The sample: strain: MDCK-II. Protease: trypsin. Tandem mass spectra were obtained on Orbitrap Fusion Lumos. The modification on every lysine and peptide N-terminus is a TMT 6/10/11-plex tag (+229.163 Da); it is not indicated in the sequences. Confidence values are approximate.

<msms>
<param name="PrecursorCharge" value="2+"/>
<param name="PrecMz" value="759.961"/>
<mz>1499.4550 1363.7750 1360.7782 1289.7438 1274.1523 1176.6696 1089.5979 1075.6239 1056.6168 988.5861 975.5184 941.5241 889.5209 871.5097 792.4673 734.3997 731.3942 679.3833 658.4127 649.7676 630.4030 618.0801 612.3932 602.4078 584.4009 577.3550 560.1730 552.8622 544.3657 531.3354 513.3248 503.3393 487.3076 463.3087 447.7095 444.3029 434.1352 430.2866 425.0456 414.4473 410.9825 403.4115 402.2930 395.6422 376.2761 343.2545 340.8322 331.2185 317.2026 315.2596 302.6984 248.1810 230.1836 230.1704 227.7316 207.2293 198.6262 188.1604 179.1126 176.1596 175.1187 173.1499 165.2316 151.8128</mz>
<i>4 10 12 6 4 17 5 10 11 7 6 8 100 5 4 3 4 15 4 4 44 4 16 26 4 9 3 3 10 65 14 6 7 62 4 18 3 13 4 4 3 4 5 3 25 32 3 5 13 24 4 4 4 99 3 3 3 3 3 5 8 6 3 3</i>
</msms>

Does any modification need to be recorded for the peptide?
No modification to report.

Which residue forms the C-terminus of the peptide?
Lysine, symbol K.

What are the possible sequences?
1. ITSVPLTDSK (almost certain, 99%)

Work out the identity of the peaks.
376.28 y1; 463.31 y2; 679.38 y4; 792.47 y5; 889.52 y6; 988.59 y7; 1075.62 y8; 1176.67 y9; 343.25 b1; 444.30 b2; 531.34 b3; 630.40 b4; 1056.62 b8; 871.51 y6-H2O; 513.32 b3-H2O; 612.39 b4-H2O; 315.26 a1; 503.34 a3; 602.41 a4; 230.17 tag ion

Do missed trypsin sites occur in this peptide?
No site was missed.

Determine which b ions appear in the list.
b1, b2, b3, b4 and b8.

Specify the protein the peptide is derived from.
Rho GTPase-activating protein 32 (ARHGAP32, A0A8C0SIK4), residues 1197 to 1206.

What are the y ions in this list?
y1, y2, y4, y5, y6, y7, y8 and y9.